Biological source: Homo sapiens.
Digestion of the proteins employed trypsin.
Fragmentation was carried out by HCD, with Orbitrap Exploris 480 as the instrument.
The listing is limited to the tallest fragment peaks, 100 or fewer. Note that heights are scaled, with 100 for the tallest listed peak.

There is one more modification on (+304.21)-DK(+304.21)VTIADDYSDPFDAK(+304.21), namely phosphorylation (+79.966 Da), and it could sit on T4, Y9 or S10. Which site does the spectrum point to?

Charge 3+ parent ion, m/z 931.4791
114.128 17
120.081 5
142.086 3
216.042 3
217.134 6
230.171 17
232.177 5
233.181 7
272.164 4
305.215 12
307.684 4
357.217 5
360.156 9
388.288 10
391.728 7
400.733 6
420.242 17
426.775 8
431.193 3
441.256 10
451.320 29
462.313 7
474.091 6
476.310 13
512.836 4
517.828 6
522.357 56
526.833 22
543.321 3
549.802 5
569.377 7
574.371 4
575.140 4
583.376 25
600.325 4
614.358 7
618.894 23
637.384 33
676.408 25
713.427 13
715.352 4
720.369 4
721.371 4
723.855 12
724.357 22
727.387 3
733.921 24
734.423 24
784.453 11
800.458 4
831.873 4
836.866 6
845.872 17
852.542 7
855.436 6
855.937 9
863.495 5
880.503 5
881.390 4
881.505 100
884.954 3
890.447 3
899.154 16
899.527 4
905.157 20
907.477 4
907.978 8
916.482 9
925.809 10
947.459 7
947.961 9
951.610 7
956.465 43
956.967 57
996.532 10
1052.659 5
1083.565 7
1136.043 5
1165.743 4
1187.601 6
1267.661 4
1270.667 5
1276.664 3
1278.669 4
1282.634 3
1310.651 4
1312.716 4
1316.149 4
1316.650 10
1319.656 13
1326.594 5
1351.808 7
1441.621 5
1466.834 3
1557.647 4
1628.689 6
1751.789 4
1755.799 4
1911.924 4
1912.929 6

The site of modification is Y9; the peptide is (+304.21)-DK(+304.21)VTIADDY(+79.97)SDPFDAK(+304.21). The ions b9++ at 855.436 and y7+ at 1083.565 fit Y9 and not S10. There is a fit between b5++ at 583.376, b7++ at 676.408 and b8++ at 733.921 and Y9, and none between b5++ at 583.376, b7++ at 676.408 and b8++ at 733.921 and T4.

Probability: 0.99
Peak annotations:
ion	m/z
y5+	881.505
b11++ isotope	956.967
y2+	522.357
b11++	956.465
y3+	637.384
y1+	451.320
b7++	676.408
b5++	583.376
b8++ isotope	734.423
b8++	733.921
b6++	618.894
b4++	526.833
b1+	420.242
b3++	476.310
whole tag	305.215
y4+	784.453
precursor-NH3+++	925.809
y6+	996.532
y5++	441.256
b9++ isotope	855.937
b11-H2O++ isotope	947.961
int(DPF)	360.156
b2++	426.775
y7+	1083.565
b2+	852.542
b3+	951.610
b11-H2O++	947.459
b7+	1351.808
b11+ isotope	1912.929
int(DDY(+79.97))	474.091
b4-H2O++	517.828
b9++	855.436
y9+	1441.621
b14++	1136.043
y8+	1326.594
b4+	1052.659
F immonium	120.081
y5-H2O+	863.495
b5-H2O++	574.371
b11+	1911.924
b5+	1165.743
int(PFDA)	431.193
Y(ph) immonium	216.042
b8+	1466.834